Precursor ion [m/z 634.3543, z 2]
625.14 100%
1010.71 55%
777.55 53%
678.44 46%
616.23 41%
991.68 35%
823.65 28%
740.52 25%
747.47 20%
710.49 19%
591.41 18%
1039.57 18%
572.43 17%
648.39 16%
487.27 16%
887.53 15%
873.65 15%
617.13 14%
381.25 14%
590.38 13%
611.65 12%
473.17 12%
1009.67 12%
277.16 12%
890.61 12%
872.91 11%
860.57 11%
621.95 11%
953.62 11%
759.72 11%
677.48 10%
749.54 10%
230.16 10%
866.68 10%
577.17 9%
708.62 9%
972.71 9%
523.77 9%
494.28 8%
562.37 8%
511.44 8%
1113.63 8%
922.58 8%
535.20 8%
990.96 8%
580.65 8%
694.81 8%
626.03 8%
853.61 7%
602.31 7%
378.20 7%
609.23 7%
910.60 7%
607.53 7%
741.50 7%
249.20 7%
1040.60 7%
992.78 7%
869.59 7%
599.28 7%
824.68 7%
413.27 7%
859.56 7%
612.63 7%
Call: FETIVSPLPEK[Label:13C(6)15N(2)] (99%)
Molecular formula: C53[13C]6H94N10[15N]2O18; Mass error: -0.8 ppm; Explained intensity: 42%; From protein: 4-amino-4-deoxychorismate lyase (pabC, A0A0H3KBG6); Precursor neutral mass: 1266.694 Da; Order taken from the database: F1-E2, P9-E10
Fragment matches: 249.20: a2, 277.16: b2, 378.20: b3, 381.25: y3, 494.28: y4, 562.37: a5, 572.43: b5-H2O, 590.38: b5, 591.41: y5, 625.14: prec-H2O 2+, 677.48: b6, 678.44: y6, 777.55: y7, 859.56: a8, 869.59: b8-H2O, 887.53: b8, 890.61: y8, 991.68: y9, 992.78: y9 iso1, 1113.63: b10

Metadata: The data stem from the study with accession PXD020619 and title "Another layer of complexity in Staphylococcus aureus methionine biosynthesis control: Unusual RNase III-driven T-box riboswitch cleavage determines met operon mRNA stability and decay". The specimen is from Staphylococcus aureus subsp. aureus str. Newman. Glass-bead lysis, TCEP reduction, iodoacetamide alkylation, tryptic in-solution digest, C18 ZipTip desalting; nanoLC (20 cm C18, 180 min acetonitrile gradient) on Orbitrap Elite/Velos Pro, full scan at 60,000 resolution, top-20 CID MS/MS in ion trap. The digest was prepared with trypsin. The data were collected using CID fragmentation. Low-resolution MS/MS; allow 0.5 m/z on fragment masses.